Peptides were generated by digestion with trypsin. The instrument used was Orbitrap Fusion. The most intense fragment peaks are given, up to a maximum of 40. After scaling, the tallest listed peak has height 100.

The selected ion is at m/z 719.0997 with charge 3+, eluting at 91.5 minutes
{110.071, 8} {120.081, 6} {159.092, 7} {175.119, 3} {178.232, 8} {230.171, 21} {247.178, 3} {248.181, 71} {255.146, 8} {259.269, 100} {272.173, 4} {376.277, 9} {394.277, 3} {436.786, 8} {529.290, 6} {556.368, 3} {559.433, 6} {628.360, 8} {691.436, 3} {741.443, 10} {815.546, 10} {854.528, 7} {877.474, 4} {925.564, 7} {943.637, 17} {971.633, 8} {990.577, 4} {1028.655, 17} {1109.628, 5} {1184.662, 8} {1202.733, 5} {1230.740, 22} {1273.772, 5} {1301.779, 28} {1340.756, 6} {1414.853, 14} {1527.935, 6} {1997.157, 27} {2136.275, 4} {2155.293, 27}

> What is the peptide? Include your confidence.
1. [TMT6plex]-K[TMT6plex]VEGVGW[Oxidation]AILVWAPR (strong, 90%)

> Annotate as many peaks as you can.
175.119 y1, 272.173 y2, 529.290 y4, 628.360 y5, 741.443 y6, 854.528 y7, 925.564 y8, 1184.662 y10, 1340.756 y12, 815.546 b3, 436.786 b4 2+, 971.633 b5, 1028.655 b6, 1230.740 b7, 1301.779 b8, 1414.853 b9, 1527.935 b10, 255.146 y2-NH3, 559.433 a1, 943.637 a5, 1202.733 a7, 1273.772 a8, 2155.293 precursor, 159.092 imm W, 230.171 intact tag

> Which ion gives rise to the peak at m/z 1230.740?
That peak, m/z 1230.740, is b7: the first 7 residues (KVEGVGW), charge 1+.

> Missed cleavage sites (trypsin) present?
The sequence shows 1: after K1.